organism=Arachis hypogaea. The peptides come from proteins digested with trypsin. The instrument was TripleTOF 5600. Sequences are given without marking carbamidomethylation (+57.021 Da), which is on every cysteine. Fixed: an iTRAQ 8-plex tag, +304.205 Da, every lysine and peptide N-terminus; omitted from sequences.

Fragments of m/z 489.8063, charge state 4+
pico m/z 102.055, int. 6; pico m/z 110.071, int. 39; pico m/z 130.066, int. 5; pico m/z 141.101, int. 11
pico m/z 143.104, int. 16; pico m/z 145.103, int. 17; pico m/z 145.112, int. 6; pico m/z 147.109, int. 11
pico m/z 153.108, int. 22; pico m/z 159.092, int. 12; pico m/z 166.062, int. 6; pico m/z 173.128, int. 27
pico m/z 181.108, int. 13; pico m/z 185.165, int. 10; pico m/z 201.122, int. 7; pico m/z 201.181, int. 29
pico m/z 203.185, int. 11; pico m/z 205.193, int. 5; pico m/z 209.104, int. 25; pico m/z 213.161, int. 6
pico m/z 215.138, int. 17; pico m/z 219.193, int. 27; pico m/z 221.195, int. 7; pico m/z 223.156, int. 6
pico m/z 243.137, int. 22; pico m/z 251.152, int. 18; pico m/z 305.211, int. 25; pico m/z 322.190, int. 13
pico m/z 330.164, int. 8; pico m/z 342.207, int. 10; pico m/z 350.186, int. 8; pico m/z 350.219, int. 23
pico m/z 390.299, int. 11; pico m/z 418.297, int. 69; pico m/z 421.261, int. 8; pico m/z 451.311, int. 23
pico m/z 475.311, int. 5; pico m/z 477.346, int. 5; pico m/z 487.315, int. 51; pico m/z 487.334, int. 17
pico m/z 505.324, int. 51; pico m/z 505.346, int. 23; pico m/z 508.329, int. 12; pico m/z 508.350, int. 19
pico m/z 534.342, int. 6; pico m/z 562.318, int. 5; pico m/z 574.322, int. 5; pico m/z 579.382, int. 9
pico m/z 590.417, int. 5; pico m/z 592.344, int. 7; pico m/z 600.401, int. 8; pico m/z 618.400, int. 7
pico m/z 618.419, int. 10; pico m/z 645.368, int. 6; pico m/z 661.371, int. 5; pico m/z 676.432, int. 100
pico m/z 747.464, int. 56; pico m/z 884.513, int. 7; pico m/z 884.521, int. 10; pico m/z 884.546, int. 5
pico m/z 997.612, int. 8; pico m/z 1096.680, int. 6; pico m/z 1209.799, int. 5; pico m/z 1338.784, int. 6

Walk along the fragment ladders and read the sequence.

The uncharged mass of the precursor at m/z 489.8063 (4+) is 1955.196 Da.

For the y series, read from the C-terminus and start from water plus a proton (19.018):
y1 451.311: +432.293 = K(+304.21)
y 579.382: +128.071 = a gap that fits Q, or A + G (order open)
y 676.432: +97.050 = P
y 884.521: +208.089 = a gap that fits A + H (order open)
y 997.612: +113.091 = L/I
y 1096.680: +99.068 = V
Taking the last y ion from MH+ leaves 859.52 = a stretch that the mass alone does not identify

From the N-terminus, the b series, with one proton (1.007) as its origin:
b1 418.297: +417.290 = L/I with the terminal +304.21
b2 505.324: +87.027 = S
b3 618.419: +113.095 = L/I
b4 747.464: +129.045 = E

Given the precursor mass, the b ion at 747.464 and the y ion at 1096.680 break bonds that are 113.07 apart: L/I

Combined: LSLELVL[208.089]P[128.071]K. These steps give only the mass of each gap. L is written for L/I.

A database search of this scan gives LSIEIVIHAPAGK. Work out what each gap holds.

208.089: HA, 208.096 by calculation
128.071: AG, 128.059 by calculation
Total: 1955.203 Da calculated, 1955.196 Da from the precursor.

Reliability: 0.99
Ion assignments: 102.055 [imm E]; 110.071 [imm H]; 173.128 [int(SI-CO)]; 181.108 [int(HA-CO)]; 185.165 [int(IV-CO)]; 201.122 [int(SI)]; 209.104 [int(HA)]; 213.161 [int(IV)]; 215.138 [int(IE-CO)]; 223.156 [int(IH-CO)]; 243.137 [int(IE)]; 251.152 [int(IH)]; 305.211 [cleaved tag]; 322.190 [int(IHA)]; 330.164 [int(SIE)]; 350.219 [int(VIH)]; 390.299 [a1]; 418.297 [b1]; 451.311 [y1]; 487.315 [b2-H2O]; 505.324 [b2]; 579.382 [y3]; 590.417 [a3]; 600.401 [b3-H2O]; 618.419 [b3]; 676.432 [y4]; 747.464 [b4]; 884.521 [y6]; 997.612 [y7]; 1096.680 [y8]; 1338.784 [y10]